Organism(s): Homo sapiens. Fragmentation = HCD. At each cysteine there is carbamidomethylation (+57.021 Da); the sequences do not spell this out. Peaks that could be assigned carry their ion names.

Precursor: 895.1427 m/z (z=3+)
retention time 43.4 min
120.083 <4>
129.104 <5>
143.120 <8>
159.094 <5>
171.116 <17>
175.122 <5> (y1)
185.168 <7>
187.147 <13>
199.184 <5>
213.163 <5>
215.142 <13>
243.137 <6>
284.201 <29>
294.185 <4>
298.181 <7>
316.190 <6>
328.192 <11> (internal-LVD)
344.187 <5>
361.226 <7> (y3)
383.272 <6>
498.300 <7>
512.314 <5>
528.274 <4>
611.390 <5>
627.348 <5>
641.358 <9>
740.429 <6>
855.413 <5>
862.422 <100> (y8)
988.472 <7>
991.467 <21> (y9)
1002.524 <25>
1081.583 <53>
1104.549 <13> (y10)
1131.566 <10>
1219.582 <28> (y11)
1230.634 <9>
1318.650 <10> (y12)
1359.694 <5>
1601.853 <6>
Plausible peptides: {"[Acetyl]-ASSHKYVPRAILVDLEPGTMDSVR": "90%"}
Mass error: +9.8 ppm
Share of listed intensity explained: 39%
Organism: Homo sapiens
Observed mass: 2682.406 Da